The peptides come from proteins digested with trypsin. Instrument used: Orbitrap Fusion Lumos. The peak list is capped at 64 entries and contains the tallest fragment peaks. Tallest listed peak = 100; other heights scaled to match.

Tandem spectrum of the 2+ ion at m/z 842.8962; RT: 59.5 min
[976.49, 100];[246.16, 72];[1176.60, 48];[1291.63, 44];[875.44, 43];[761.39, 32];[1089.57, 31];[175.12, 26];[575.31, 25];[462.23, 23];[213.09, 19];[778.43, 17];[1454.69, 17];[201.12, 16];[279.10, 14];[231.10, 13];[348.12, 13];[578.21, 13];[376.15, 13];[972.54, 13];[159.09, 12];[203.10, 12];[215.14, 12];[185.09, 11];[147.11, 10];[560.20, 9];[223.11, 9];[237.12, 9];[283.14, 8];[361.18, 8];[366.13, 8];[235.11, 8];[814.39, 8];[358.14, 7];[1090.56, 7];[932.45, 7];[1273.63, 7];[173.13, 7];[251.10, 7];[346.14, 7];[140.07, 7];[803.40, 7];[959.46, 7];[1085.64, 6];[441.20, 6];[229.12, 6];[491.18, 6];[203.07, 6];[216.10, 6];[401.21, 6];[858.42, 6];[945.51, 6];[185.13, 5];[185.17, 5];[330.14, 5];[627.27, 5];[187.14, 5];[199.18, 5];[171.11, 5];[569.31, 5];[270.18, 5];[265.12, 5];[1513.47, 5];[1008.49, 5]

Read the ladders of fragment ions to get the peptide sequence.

The precursor appears at m/z 842.8962 with charge 2+; its neutral mass is 1683.778 Da.

y series from the C-terminal end, starting value H2O + H+ (19.018):
y1 175.12: +156.10 = R
y2 246.16: +71.04 = A
y3 361.18: +115.02 = D
y4 462.23: +101.05 = T
y5 575.31: +113.08 = L/I
y6 761.39: +186.08 = W
y7 875.44: +114.05 = N
y8 976.49: +101.05 = T
y9 1089.57: +113.08 = L/I
y10 1176.60: +87.03 = S
y11 1291.63: +115.03 = a mass that would fit D
y12 1454.69: +163.06 = Y
From the last y ion to the intact peptide (MH+): 230.10 = perhaps E + T, or M + V (order unknown)

The steps fix [230.10 Da]Y[115.03 Da]SLTNWLTDAR, where a mass stands for residues that they leave open. Read L as L or I.

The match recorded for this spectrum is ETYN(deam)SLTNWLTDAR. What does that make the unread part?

- ET: calculated 230.090, observed 230.10
- N(deam): calculated 115.027, observed 115.03
Its calculated mass is 1683.774 Da, and the precursor gives 1683.778.

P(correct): 99%
Fragment annotation: {"y8": 976.49, "y2": 246.16, "y10": 1176.60, "y11": 1291.63, "y7": 875.44, "y6": 761.39, "y9": 1089.57, "y1": 175.12, "y5": 575.31, "y4": 462.23, "b2-H2O": 213.09, "y12": 1454.69, "int(SL)": 201.12, "int(YN(deam))": 279.10, "b2": 231.10, "b5-H2O": 578.21, "b3-H2O": 376.15, "W immonium": 159.09, "a2": 203.10, "int(LT)": 215.14, "int(TY-CO)": 237.12, "y3": 361.18, "int(SL-CO)": 173.13, "int(YN(deam)-CO)": 251.10, "y8-NH3": 959.46, "b4-H2O": 491.18, "int(N(deam)S)": 203.07, "int(TN)": 216.10, "y7-NH3": 858.42, "int(LT-CO)": 187.14, "int(TY)": 265.12}